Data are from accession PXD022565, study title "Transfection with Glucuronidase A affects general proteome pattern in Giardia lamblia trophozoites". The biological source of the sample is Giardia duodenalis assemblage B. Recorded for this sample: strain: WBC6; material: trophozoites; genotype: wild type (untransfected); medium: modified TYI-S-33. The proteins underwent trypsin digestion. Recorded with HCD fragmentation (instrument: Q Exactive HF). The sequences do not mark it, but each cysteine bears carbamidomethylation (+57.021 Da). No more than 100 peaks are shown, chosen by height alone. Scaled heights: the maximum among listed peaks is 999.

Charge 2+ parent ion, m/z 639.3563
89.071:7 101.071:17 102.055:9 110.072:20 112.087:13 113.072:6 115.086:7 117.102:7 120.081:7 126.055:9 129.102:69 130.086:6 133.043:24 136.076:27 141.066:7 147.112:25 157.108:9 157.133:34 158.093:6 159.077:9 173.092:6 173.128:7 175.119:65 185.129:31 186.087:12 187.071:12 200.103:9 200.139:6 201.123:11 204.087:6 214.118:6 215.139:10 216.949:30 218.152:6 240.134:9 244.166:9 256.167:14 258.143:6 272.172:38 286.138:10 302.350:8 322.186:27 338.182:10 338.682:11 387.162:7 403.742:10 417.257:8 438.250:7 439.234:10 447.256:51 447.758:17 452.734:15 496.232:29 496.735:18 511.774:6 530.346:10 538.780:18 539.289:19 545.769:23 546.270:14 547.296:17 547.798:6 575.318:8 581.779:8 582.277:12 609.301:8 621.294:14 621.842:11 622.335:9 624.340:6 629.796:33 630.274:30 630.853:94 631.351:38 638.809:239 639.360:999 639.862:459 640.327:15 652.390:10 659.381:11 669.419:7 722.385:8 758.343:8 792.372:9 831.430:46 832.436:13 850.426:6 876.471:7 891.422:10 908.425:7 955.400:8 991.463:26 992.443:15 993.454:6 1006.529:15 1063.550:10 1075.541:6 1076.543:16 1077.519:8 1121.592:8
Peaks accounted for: y1 at 175.119, y2 at 272.172, y5 at 669.419, y6++ at 403.742, y7++ at 447.256, y8++ at 511.774, y9++ at 547.296, b2 at 185.129, b3 at 256.167, b6 at 609.301, b7 at 722.385, b9 at 1006.529, y1-H2O at 157.108, y1-NH3 at 158.093, y5-NH3 at 652.390, y7-NH3 at 876.471, y7-H2O++ at 438.250, y9-NH3++ at 538.780, a2 at 157.133, parent-NH3++ at 630.853, parent++ at 639.360, int. SHL at 338.182, Q immonium at 101.071, E immonium at 102.055, H immonium at 110.072, R-NH3 immonium at 112.087, y7++ isotope at 447.758, y9++ isotope at 547.798, parent-NH3++ isotope at 631.351, parent++ isotope at 639.862
Top hit: AIAESHLQRPR
Assignment confidence: 99%
Not ruled out: n/a
Molecular formula: C54H92N20O16
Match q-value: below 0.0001
Measured neutral mass: 1276.698 Da
Another precursor seems to contribute: ADVCGDEINKR (2+), giving b2 at 187.071, b3 at 286.138, y3 at 417.257, y5 at 659.381, y7 at 831.430, y8 at 991.463